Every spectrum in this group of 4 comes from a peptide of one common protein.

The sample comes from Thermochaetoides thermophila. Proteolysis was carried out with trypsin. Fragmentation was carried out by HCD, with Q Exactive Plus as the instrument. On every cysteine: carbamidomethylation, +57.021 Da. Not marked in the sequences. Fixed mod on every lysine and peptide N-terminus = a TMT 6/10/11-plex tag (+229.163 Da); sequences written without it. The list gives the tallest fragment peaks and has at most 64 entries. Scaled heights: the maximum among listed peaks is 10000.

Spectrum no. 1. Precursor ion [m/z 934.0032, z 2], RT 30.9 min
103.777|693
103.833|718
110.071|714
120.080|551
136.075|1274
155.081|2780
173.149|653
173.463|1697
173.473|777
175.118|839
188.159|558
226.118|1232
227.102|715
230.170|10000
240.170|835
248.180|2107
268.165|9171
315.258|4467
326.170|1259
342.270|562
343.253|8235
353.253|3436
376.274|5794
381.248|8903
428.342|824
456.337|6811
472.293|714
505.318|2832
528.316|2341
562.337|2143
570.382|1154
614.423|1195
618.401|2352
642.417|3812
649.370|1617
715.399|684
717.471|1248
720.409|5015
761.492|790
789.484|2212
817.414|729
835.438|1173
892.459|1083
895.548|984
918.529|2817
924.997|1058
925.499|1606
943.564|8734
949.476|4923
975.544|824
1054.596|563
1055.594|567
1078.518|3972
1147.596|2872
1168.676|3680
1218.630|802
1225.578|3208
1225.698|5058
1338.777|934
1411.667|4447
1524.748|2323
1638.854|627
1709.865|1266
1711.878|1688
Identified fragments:
* 376.274 = y1
* 505.318 = y2
* 562.337 = y3
* 649.370 = y4
* 720.409 = y5
* 835.438 = y6
* 892.459 = y7
* 949.476 = y8
* 1078.518 = y9
* 1225.578 = y10
* 1411.667 = y11
* 1524.748 = y12
* 343.253 = b1
* 456.337 = b2
* 642.417 = b3
* 789.484 = b4
* 918.529 = b5
* 975.544 = b6
* 1147.596 = b8
* 1218.630 = b9
* 315.258 = a1
* 428.342 = a2
* 614.423 = a3
* 761.492 = a4
* 924.997 = parent-H2O++
* 120.080 = F immonium
* 230.170 = tag ion
* 925.499 = parent-H2O++ iso1
Possible identities: {"IIWFEGGDASGEK": "near certain, 99%"}

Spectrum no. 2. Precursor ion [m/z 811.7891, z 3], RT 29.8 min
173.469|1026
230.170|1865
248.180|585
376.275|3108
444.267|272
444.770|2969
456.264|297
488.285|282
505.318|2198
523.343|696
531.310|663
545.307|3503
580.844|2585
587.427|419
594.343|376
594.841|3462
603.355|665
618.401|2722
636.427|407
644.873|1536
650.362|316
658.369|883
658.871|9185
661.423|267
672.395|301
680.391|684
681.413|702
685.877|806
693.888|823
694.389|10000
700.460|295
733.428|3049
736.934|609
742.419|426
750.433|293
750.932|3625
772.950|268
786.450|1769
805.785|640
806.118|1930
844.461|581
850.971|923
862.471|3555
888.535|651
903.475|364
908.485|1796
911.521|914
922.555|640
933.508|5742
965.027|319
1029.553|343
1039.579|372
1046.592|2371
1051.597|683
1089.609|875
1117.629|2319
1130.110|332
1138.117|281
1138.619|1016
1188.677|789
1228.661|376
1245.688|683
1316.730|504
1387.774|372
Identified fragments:
* 376.275 = y1
* 505.318 = y2
* 618.401 = y3
* 733.428 = y4
* 862.471 = y5
* 933.508 = y6
* 1046.592 = y7
* 1117.629 = y8
* 1245.688 = y9
* 587.427 = b1
* 888.535 = b3
* 444.770 = b3++
* 488.285 = b4++
* 1089.609 = b5
* 545.307 = b5++
* 1188.677 = b6
* 594.841 = b6++
* 1316.730 = b7
* 658.871 = b7++
* 1387.774 = b8
* 694.389 = b8++
* 750.932 = b9++
* 786.450 = b10++
* 850.971 = b11++
* 908.485 = b12++
* 965.027 = b13++
* 1029.553 = b14++
* 844.461 = y5-H2O
* 1228.661 = y9-NH3
* 650.362 = b7-NH3++
* 685.877 = b8-NH3++
* 742.419 = b9-NH3++
* 805.785 = parent-H2O+++
* 806.118 = parent-NH3+++
* 230.170 = tag ion
Possible identities: {"KWDSNVQALAEDLEK": "near certain, 99%"}

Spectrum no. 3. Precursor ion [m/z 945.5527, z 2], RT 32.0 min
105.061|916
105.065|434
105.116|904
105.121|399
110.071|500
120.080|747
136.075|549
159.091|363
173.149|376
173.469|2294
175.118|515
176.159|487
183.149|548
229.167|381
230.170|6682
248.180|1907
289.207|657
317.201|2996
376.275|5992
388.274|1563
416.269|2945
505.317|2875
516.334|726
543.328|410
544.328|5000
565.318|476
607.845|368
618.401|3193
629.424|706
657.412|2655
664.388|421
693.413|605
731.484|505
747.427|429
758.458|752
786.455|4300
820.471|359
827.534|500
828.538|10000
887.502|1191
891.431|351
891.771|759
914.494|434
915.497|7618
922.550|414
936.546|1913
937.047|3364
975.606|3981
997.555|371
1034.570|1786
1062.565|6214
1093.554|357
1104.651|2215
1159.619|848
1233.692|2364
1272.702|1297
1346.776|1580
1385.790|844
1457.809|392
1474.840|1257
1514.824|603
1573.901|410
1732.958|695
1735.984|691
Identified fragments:
* 376.275 = y1
* 505.317 = y2
* 618.401 = y3
* 731.484 = y4
* 828.538 = y5
* 975.606 = y6
* 1104.651 = y7
* 1233.692 = y8
* 1346.776 = y9
* 1474.840 = y10
* 1573.901 = y11
* 317.201 = b1
* 416.269 = b2
* 544.328 = b3
* 657.412 = b4
* 786.455 = b5
* 915.497 = b6
* 1062.565 = b7
* 1159.619 = b8
* 1272.702 = b9
* 1385.790 = b10
* 1514.824 = b11
* 1457.809 = y10-NH3
* 289.207 = a1
* 388.274 = a2
* 516.334 = a3
* 758.458 = a5
* 887.502 = a6
* 1034.570 = a7
* 936.546 = parent-H2O++
* 120.080 = F immonium
* 230.170 = tag ion
* 937.047 = parent-H2O++ iso1
Possible identities: {"SVQLEEFPILEK": "near certain, 99%"}

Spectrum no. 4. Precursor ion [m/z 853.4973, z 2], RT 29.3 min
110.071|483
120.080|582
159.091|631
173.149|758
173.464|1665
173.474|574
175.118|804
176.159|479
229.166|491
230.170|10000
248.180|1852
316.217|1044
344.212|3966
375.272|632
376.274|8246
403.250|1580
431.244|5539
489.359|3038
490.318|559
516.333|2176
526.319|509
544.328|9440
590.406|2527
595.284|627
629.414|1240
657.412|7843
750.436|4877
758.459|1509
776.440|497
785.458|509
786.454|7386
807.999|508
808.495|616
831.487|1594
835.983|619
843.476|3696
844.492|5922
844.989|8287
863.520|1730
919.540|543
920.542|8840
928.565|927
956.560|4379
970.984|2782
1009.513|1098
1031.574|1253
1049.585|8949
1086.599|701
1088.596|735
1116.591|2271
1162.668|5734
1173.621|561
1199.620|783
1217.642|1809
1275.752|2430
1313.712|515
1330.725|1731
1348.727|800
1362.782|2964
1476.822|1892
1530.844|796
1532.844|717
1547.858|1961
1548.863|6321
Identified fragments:
* 376.274 = y1
* 489.359 = y2
* 590.406 = y3
* 750.436 = y4
* 863.520 = y5
* 920.542 = y6
* 1049.585 = y7
* 1162.668 = y8
* 1275.752 = y9
* 1362.782 = y10
* 344.212 = b1
* 431.244 = b2
* 544.328 = b3
* 657.412 = b4
* 786.454 = b5
* 843.476 = b6
* 956.560 = b7
* 1116.591 = b8
* 1217.642 = b9
* 1330.725 = b10
* 1031.574 = y7-H2O
* 526.319 = b3-H2O
* 1199.620 = b9-H2O
* 316.217 = a1
* 403.250 = a2
* 516.333 = a3
* 629.414 = a4
* 758.459 = a5
* 928.565 = a7
* 1088.596 = a8
* 844.492 = parent-H2O++
* 844.989 = parent-NH3++
* 230.170 = tag ion
Possible identities: {"NSLIEGLCTLK": "near certain, 99%"}

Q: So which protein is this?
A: COP9 signalosome complex subunit 4 (CTHT_0003680, G0RZP3, Chaetomium thermophilum).

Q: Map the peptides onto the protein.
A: NSLIEGLCTLK (101-111), SVQLEEFPILEK (259-270), IIWFEGGDASGEK (362-374), KWDSNVQALAEDLEK (389-403).

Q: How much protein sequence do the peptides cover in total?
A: Covered: 51 of 423 residues = 12%.